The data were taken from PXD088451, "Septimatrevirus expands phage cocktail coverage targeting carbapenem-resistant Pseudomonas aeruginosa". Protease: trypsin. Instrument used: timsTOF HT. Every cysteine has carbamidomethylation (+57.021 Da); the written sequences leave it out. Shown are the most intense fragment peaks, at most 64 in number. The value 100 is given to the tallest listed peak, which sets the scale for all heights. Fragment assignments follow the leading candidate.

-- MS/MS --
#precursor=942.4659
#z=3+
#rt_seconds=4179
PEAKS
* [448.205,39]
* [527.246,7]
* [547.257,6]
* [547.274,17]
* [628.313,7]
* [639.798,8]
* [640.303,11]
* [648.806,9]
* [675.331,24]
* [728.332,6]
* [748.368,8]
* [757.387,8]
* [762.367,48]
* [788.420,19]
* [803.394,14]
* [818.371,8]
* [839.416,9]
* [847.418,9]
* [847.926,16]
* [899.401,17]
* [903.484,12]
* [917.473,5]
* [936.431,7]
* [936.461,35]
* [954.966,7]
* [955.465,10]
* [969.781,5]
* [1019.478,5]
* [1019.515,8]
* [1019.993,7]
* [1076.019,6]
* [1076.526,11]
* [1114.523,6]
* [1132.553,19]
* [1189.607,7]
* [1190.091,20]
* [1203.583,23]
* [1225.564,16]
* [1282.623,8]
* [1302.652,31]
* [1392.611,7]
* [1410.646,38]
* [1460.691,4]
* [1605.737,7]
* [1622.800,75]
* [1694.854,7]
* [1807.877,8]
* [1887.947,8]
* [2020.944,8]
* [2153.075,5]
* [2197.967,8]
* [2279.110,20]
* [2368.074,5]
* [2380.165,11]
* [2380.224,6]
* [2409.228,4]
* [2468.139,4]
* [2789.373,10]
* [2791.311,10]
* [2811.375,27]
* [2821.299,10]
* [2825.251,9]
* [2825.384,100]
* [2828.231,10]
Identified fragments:
y4 448.21
b10²⁺ 527.25
y5 547.27
b13-H2O²⁺ 639.80
b13-H2O²⁺ M+1 640.30
b13²⁺ 648.81
y6 675.33
b6 728.33
b15²⁺ 762.37
y7 788.42
b16-NH3²⁺ 803.39
b17²⁺ 847.42
b17²⁺ M+1 847.93
b8 899.40
y8 917.47
parent-H2O³⁺ 936.46
b19²⁺ 954.97
b19²⁺ M+1 955.47
b20²⁺ 1019.48
b21²⁺ 1076.02
b21²⁺ M+1 1076.53
y10-H2O 1114.52
y10 1132.55
b23²⁺ 1189.61
y11 1203.58
b12 1225.56
b25²⁺ 1282.62
y12 1302.65
b14-H2O 1392.61
b14 1410.65
b16 1622.80
b18 1807.88
b20-NH3 2020.94
b22 2279.11
parent 2825.38
Leading candidate: DYQHALGNPGATANIVANTEIQVGEDK [99%]
Theoretical neutral mass: 2824.3628 Da
Precursor error: +4.6 ppm
Bonds covered: 16 of 26
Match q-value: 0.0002